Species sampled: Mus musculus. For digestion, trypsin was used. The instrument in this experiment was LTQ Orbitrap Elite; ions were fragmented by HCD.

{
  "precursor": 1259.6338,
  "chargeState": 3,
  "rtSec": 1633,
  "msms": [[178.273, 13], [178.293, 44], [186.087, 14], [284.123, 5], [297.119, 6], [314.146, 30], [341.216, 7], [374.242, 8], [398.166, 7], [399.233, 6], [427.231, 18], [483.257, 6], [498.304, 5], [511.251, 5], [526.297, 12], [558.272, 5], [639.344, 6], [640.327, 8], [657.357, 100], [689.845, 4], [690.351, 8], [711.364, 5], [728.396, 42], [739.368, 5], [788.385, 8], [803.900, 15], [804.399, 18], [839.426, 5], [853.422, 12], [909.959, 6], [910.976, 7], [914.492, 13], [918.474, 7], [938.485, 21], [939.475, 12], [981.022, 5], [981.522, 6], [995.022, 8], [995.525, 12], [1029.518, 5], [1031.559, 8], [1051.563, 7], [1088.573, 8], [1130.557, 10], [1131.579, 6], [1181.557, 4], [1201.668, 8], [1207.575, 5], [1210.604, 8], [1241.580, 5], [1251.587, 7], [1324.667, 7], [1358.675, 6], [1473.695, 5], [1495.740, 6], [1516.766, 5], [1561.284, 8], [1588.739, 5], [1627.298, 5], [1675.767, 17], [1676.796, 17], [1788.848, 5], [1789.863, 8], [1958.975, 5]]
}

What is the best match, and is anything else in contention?
#1 GQQLVMMPNKHNVEVLGILSDDVETDSVAPGENLK: very strong

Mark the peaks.
mz,ion
374.24,y3
657.36,y6
728.40,y7
914.49,y9
1029.52,y10
1130.56,y11
1358.68,y13
1473.70,y14
1588.74,y15
1675.77,y16
1788.85,y17
1958.98,y19
186.09,b2
314.15,b3
427.23,b4
526.30,b5
788.39,b7
689.85,b12++
739.37,b13++
803.90,b14++
853.42,b15++
909.96,b16++
938.49,b17++
995.02,b18++
1051.56,b19++
639.34,y6-H2O
640.33,y6-NH3
711.36,y7-NH3
1241.58,y12-H2O
297.12,b3-NH3
1516.77,b28-NH3++
399.23,a4
498.30,a5
284.12,internal PGE
341.22,internal QLV
398.17,internal PGEN
511.25,internal PGENL
804.40,b14++ iso1
995.53,b18++ iso1
1789.86,y17 iso1